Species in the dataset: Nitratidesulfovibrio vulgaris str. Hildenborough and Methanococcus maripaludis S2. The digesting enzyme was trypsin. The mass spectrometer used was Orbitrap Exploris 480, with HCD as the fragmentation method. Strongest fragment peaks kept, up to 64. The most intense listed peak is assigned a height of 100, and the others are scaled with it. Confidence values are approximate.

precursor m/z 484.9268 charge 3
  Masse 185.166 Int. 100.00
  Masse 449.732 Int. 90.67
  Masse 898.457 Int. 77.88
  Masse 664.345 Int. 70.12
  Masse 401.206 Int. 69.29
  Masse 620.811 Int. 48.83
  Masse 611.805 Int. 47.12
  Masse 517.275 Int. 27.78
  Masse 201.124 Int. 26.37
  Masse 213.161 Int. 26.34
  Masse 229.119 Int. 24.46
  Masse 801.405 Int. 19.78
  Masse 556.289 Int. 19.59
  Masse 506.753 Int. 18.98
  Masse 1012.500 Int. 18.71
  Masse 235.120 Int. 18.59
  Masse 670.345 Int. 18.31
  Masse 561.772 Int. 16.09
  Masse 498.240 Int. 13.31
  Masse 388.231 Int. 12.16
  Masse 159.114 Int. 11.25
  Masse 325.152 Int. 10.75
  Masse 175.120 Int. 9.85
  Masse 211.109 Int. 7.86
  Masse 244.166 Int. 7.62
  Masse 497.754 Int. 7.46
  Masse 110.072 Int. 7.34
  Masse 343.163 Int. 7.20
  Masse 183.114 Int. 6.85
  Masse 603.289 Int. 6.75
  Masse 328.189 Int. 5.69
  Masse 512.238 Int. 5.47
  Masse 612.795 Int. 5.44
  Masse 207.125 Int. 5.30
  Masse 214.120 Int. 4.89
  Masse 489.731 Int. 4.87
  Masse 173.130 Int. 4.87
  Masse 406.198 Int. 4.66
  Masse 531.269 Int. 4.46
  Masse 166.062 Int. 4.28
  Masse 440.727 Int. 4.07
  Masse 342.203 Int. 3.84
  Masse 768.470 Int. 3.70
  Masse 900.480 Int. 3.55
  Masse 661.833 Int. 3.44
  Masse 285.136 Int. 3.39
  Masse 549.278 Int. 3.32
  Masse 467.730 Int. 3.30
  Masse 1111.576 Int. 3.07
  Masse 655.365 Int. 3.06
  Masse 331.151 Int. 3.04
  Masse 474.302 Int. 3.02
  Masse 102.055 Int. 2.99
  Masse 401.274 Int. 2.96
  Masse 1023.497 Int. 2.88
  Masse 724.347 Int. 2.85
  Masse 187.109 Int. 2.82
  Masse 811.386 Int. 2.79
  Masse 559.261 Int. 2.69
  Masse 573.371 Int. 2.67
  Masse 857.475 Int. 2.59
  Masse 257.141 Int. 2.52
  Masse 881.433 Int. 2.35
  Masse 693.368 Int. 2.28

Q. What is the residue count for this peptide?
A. 13 residues in total.

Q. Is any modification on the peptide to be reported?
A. None.

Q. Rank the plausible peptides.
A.
1. LVEVNPHFEAAAR (0.99)

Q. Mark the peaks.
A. y1 = 175.12 | y4 = 388.23 | y5 = 517.28 | y6 = 664.35 | y7 = 801.41 | y7++ = 401.21 | y8 = 898.46 | y8++ = 449.73 | y9 = 1012.50 | y9++ = 506.75 | y10 = 1111.58 | y10++ = 556.29 | y11++ = 620.81 | y12++ = 670.35 | b2 = 213.16 | b3 = 342.20 | y8-NH3 = 881.43 | y8-H2O++ = 440.73 | y9-H2O++ = 497.75 | y9-NH3++ = 498.24 | y11-H2O++ = 611.81 | y12-NH3++ = 661.83 | a2 = 185.17 | int. VE-CO = 201.12 | int. PH-CO = 207.13 | int. VE-H2O = 211.11 | int. VN = 214.12 | int. VE = 229.12 | int. PH = 235.12 | int. HF-CO = 257.14 | int. HF = 285.14 | int. EVN-H2O = 325.15 | int. VEV = 328.19 | int. EVN = 343.16 | imm E = 102.06 | imm H = 110.07

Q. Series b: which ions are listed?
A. b2 and b3.

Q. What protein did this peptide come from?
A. Vitamin B12-dependent ribonucleotide reductase (DVU_3379, Q725P5, Nitratidesulfovibrio vulgaris), residues 496 to 508.

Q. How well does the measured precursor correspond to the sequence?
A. By calculation the m/z is 484.9246, which means an error of +4.4 ppm.